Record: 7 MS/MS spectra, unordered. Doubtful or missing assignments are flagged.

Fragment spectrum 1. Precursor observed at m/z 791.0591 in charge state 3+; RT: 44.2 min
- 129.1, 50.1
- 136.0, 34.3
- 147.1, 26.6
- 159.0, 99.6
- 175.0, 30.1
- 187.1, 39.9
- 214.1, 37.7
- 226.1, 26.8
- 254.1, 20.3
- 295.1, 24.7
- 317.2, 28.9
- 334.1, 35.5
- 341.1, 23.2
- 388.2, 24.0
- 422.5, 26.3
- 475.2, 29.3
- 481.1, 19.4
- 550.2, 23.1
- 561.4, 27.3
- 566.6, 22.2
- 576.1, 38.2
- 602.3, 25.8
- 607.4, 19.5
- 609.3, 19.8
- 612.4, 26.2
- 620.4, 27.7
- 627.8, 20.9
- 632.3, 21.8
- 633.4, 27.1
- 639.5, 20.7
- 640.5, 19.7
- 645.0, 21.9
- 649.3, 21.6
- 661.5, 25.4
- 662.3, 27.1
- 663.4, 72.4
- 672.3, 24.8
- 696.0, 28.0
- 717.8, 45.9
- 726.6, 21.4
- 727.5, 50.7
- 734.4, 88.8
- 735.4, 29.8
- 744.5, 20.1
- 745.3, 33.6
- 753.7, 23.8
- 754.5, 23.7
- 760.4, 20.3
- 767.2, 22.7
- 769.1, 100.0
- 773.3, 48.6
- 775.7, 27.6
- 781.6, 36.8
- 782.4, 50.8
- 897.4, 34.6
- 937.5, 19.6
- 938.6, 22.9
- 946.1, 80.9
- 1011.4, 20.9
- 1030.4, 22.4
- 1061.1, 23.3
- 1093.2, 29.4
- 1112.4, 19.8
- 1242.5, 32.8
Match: SVFM(ox)PRPQAVGSSNYASTSAGLK
Estimated confidence: confident
Formula: C102H163N29O34S; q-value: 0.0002
Assigned peaks:
- y1-H2O, 129.1
- Y immonium, 136.0
- y1, 147.1
- a2 or y3++, 159.0
- b2, 187.1
- y3, 317.2
- b3, 334.1
- y4, 388.2
- y5, 475.2
- b4, 481.1
- a5 or y11++, 550.2
- y6, 576.1
- y14-H2O++, 662.3
- y7, 663.4
- b13-NH3++ or b13-H2O++, 672.3
- y8, 734.4
- y8 13C, 735.4
- y9, 897.4
- y19++, 946.1
- y10, 1011.4
- b9, 1030.4
- y21++, 1093.2
- y13, 1242.5

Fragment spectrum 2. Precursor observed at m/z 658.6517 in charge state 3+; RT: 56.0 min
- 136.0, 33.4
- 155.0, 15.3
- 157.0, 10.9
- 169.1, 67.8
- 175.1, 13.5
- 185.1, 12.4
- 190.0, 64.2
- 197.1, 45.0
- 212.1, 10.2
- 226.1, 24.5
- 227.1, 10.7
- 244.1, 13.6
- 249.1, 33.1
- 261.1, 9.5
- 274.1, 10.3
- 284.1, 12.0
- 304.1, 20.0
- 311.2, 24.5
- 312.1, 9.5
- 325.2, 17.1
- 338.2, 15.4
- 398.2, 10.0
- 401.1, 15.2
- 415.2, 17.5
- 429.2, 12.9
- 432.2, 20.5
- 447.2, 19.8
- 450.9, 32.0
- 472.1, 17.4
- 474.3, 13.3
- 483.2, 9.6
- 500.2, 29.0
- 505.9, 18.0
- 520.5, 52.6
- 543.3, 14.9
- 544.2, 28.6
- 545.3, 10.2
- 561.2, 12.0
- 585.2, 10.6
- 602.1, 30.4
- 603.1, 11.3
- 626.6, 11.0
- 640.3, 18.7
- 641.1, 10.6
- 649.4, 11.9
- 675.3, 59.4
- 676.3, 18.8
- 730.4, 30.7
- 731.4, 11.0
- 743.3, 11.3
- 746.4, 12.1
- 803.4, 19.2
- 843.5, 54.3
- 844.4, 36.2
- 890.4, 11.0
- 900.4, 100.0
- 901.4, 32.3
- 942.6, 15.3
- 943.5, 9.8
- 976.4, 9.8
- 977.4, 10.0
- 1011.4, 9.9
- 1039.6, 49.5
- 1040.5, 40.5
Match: (ac)-M(ox)NPVYSPVQPGAPYGNPK
Estimated confidence: confident
Formula: C89H132N22O27S; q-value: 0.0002
Assigned peaks:
- Y immonium, 136.0
- b1, 190.0
- y2-H2O, 226.1
- y2, 244.1
- b2, 304.1
- y6++, 338.2
- y4-NH3, 398.2
- b3, 401.1
- y4, 415.2
- y9++, 450.9
- b4, 500.2
- y5-NH3, 561.2
- y6, 675.3
- y6 13C, 676.3
- y7, 746.4
- y8, 803.4
- y9, 900.4
- y9 13C, 901.4

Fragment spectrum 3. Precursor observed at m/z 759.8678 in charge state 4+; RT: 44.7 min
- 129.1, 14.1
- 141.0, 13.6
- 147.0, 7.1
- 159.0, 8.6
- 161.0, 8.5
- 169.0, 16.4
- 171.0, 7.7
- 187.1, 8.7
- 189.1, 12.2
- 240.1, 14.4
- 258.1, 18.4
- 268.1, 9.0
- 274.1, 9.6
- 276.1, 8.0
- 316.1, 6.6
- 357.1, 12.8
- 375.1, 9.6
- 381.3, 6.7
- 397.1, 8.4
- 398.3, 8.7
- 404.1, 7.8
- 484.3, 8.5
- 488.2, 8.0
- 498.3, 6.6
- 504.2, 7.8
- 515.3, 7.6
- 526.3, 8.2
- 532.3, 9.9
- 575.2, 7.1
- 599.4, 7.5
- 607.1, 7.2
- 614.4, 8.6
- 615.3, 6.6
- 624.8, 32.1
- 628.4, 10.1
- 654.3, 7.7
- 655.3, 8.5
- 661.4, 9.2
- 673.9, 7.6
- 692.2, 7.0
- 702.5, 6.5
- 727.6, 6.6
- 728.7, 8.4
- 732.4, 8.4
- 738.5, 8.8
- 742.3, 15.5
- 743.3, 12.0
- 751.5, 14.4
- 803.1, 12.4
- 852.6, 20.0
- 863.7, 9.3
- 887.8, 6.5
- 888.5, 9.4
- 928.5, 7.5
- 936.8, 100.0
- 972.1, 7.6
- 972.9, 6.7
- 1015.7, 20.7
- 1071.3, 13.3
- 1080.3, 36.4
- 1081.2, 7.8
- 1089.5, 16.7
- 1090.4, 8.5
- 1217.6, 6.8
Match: TSSVLGM(ox)SVESAPAVEEEKGEELEQKEK
Estimated confidence: confident
Formula: C126H210N32O52S; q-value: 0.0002
Assigned peaks:
- y1-H2O, 129.1
- y1, 147.0
- a2, 161.0
- b2-H2O, 171.0
- b2, 189.1
- b3-H2O or y2-H2O, 258.1
- y2 or b3, 276.1
- b4-H2O, 357.1
- b4, 375.1
- y3, 404.1
- b5, 488.2
- b10++, 504.2
- y4-NH3, 515.3
- y4, 532.3
- y16+++, 624.8
- y5, 661.4
- y11++, 673.9
- b7, 692.2
- y12++, 738.5
- y13++, 803.1
- y14++, 852.6
- y16++, 936.8
- y17++, 972.1
- y18++, 1015.7
- y19++, 1080.3
- y9, 1089.5
- y9 13C, 1090.4
- y10, 1217.6

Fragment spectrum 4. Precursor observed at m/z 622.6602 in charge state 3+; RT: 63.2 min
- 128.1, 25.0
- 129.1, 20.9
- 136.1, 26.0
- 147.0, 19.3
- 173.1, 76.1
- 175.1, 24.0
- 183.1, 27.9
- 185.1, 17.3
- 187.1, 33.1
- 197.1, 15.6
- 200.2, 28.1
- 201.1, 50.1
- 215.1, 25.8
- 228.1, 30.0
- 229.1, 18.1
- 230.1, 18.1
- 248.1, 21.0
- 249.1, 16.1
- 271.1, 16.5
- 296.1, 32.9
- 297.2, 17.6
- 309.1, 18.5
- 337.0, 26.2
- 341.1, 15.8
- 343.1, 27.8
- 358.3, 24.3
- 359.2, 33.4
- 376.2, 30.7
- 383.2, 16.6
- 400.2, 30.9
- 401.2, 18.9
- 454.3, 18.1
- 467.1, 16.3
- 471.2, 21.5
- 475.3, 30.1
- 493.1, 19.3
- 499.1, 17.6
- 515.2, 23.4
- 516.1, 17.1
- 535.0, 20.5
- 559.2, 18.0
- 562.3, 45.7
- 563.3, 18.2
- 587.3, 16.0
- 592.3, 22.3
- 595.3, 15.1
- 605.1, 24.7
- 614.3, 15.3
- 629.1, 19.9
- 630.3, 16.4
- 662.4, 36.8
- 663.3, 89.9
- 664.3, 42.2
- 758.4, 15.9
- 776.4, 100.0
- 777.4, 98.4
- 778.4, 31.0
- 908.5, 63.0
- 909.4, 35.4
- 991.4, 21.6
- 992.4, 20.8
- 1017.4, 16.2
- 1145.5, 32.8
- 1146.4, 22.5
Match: VTLYDPMNGVLTSVQTK
Estimated confidence: confident
Formula: C82H136N20O27S; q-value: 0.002
Assigned peaks:
- Y immonium, 136.1
- y1, 147.0
- a2, 173.1
- b2-H2O, 183.1
- b2, 201.1
- y2-H2O, 230.1
- y2, 248.1
- b3-H2O, 296.1
- y3-NH3, 359.2
- y3, 376.2
- y4, 475.3
- y5, 562.3
- y5 13C, 563.3
- b5, 592.3
- y6, 663.3
- y6 13C, 664.3
- y7-H2O, 758.4
- y7, 776.4
- b9, 991.4

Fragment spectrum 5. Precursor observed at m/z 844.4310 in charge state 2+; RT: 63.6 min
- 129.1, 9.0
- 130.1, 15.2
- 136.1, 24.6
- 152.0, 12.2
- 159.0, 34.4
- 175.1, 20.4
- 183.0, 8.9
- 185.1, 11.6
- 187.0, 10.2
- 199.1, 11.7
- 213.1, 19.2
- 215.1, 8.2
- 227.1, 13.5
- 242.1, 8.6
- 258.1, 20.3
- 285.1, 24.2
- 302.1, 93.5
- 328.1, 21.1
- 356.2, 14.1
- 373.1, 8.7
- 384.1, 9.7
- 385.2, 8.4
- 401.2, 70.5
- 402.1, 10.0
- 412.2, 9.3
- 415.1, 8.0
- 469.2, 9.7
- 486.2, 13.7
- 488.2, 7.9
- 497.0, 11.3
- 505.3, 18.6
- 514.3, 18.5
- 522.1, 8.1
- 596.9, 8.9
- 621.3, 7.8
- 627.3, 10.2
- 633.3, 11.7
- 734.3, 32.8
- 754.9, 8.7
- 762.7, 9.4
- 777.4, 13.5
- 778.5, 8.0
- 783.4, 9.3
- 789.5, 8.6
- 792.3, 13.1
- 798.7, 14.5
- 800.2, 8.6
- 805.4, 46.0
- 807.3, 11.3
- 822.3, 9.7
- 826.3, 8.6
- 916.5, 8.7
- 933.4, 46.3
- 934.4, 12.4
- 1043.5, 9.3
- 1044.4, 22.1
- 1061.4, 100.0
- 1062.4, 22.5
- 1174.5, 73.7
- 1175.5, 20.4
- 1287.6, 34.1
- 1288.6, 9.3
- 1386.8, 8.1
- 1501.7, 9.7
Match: WDVLIQQATQCLNR
Estimated confidence: probable
Assigned peaks:
- y1, 175.1
- b2-NH3, 285.1
- b2, 302.1
- a3, 373.1
- y3-H2O or b3-NH3, 384.1
- b3, 401.2
- a4, 486.2
- y4-NH3, 488.2
- y4, 505.3
- b4, 514.3
- b5, 627.3
- y5, 633.3
- y6, 734.3
- y7, 805.4
- y8, 933.4
- y8 13C, 934.4
- y9-H2O, 1043.5
- y9-NH3, 1044.4
- y9, 1061.4
- y9 13C, 1062.4
- y10, 1174.5
- y10 13C, 1175.5
- y11, 1287.6
- y11 13C, 1288.6
- y12, 1386.8
- y13, 1501.7

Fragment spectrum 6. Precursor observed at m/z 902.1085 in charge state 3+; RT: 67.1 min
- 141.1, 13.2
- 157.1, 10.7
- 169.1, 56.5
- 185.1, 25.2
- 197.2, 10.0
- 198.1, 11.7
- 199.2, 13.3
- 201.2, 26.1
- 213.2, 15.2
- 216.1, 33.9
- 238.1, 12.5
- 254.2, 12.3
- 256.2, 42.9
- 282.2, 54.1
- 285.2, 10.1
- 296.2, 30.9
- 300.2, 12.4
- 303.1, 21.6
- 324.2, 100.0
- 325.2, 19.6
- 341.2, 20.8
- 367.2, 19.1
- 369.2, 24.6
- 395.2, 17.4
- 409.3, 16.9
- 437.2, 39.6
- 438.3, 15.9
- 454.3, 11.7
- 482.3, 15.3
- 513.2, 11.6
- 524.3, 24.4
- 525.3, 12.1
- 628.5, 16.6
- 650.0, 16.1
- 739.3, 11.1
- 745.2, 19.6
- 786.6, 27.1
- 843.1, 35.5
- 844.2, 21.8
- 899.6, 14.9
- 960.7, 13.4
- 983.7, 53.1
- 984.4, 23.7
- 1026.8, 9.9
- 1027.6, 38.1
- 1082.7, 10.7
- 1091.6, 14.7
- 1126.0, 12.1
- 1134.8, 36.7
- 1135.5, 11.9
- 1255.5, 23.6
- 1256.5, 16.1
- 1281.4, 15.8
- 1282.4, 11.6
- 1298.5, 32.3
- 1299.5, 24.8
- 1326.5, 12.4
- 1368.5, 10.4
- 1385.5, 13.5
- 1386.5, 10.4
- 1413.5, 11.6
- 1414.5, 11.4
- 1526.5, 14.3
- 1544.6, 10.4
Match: unknown

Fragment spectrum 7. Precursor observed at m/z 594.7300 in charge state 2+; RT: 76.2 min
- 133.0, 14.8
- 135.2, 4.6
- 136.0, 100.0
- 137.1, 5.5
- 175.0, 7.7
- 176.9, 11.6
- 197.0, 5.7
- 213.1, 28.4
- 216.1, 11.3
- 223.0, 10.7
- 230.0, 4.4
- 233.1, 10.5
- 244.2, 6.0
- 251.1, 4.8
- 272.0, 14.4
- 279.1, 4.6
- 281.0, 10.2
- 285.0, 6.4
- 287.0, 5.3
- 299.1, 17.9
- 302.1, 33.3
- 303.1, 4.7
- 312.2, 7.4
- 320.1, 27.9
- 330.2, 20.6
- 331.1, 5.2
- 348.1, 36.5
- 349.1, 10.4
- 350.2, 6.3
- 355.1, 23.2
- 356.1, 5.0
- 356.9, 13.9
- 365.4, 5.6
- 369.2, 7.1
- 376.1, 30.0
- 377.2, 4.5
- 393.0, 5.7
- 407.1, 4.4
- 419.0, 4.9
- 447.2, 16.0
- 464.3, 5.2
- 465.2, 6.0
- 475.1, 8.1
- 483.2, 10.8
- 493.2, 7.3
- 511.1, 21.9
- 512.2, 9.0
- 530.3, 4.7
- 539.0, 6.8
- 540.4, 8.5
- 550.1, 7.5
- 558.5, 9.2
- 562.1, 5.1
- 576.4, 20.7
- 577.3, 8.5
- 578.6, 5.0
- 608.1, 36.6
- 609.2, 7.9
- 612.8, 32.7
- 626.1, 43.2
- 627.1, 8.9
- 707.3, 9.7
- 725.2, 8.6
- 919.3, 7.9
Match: unidentified

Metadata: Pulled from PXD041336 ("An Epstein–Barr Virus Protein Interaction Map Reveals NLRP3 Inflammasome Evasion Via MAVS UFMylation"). In terms of species, the sample is from Homo sapiens. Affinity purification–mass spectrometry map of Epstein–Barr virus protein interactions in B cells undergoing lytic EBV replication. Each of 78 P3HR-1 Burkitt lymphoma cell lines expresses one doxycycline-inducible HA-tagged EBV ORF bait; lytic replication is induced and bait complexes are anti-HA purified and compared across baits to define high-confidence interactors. Protein digestion was performed with trypsin. Peptides were fragmented with HCD and the spectra were recorded on Orbitrap Fusion Lumos. Expect fragment mass errors of up to 0.5 m/z.